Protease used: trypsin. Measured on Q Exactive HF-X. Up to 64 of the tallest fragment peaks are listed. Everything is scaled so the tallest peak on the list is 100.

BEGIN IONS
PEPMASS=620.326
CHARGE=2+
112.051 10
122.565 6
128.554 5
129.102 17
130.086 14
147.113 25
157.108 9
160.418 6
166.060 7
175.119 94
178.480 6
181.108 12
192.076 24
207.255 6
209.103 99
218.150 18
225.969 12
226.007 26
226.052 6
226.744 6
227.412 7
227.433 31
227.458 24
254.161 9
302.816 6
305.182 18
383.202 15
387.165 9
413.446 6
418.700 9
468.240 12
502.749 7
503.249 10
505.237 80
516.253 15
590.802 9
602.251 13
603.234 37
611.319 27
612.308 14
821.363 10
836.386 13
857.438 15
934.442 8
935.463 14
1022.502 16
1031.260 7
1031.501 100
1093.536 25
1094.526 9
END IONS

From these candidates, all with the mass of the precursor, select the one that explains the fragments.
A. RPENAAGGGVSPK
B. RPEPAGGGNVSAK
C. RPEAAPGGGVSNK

B

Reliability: 99%
Peaks accounted for: y1-H2O at 129.10, y1-NH3 at 130.09, y1 at 147.11, y2 at 218.15, b2 at 254.16, y3 at 305.18, b3 at 383.20, b9^2 at 418.70, b10^2 at 468.24, b11-H2O^2 at 502.75, b11-NH3^2 at 503.25, precursor-H2O^2 at 611.32, b9 at 836.39, y10 at 857.44, b10 at 935.46, b11 at 1022.50, b12 at 1093.54